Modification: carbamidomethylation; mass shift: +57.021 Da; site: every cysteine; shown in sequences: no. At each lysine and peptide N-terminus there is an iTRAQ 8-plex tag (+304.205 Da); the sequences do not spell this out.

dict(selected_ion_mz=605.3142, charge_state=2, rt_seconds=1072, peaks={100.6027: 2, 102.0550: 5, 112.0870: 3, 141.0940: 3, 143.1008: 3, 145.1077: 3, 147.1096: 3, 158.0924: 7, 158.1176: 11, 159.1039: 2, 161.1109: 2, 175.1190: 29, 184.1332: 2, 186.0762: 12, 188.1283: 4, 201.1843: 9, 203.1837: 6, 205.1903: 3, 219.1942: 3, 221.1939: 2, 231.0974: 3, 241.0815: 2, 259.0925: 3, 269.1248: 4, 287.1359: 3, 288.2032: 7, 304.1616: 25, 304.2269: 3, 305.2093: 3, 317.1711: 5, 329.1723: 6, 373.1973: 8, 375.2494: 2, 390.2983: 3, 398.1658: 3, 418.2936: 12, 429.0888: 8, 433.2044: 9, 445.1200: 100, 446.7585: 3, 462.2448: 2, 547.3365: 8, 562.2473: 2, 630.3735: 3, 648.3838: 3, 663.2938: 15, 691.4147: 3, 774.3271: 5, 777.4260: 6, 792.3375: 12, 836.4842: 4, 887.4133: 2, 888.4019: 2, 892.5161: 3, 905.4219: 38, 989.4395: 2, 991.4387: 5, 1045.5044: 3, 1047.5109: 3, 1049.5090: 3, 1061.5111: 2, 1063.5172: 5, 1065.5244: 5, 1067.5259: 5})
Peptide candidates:
#1 LETEEER | 99%
Molecular formula: C43[13C]7H84N13[15N]O20
Precursor mass error: -4.4 ppm
Intensity explained: 32%
Backbone bonds with an ion: 6 of 6
Observed mass: 1208.614 Da
Residues whose order the peaks leave open: none
Matched peaks: y1 (175.1190); y2 (304.1616); y5 (663.2938); y6 (792.3375); b1 (418.2936); y3 (433.2044); b2 (547.3365); y1-NH3 (158.0924); b4 (777.4260); immonium E (102.0550); y6-H2O (774.3271); y2-NH3 (287.1359); b3-H2O (630.3735); tag ion (305.2093); a1 (390.2983); b3 (648.3838); immonium R-NH3 (112.0870); y4 (562.2473)

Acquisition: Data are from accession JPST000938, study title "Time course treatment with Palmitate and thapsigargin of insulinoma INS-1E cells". Sample from Rattus rattus. Sample details: material: INS-1E insulinoma cells; strain: INS-1E. The digesting enzyme was trypsin. Instrument = LTQ Orbitrap Velos; fragmentation = HCD.